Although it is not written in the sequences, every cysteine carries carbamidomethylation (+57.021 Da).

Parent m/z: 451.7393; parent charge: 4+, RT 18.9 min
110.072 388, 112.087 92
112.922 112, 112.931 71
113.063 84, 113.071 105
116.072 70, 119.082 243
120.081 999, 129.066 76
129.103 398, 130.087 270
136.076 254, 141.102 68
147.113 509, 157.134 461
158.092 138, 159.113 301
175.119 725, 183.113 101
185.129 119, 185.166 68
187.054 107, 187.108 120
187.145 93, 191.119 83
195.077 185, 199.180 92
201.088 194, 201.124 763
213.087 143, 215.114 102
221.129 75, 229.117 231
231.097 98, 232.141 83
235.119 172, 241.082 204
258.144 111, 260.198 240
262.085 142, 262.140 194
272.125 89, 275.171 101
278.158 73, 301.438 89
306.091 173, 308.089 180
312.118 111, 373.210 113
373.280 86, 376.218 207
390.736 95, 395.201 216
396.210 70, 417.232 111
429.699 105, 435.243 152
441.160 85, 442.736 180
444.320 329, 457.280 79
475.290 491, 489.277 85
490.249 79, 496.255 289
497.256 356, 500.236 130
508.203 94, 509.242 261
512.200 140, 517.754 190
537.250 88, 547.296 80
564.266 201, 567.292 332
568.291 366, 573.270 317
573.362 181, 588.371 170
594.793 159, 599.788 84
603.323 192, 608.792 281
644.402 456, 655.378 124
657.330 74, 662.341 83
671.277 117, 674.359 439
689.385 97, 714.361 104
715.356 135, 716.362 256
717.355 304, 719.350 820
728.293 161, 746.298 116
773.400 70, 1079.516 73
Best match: HPDGLRPEDQAIVTQK, very strong, 99%
Share of listed intensity explained: 22% | Bond coverage: 9 of 15 | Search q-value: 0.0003 | From protein: Plasma retinol-binding protein II (rbp4, Q9PT95) | Precursor neutral mass: 1802.928 Da | Residues whose order the peaks leave open: H1-P2, D3-P7, E8-D9
Annotation: imm. H 110.07; imm. R-17 112.09; y1-18 129.10; y1-17 130.09; y1 147.11; b2 235.12; y2-17 258.14; y2 275.17; y3 376.22; y4-18 457.28; y4 475.29; b9-18^2 500.24; b9^2 509.24; b10-18^2 564.27; b10^2 573.27; y5 588.37; b11-18^2 599.79; b11^2 608.79; b7 773.40

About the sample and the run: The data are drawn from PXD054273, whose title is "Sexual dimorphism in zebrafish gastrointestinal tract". The origin of the sample is Danio rerio. Proteins were proteolysed with trypsin. Mass spectrometer: Q Exactive HF. Fragmentation method: HCD.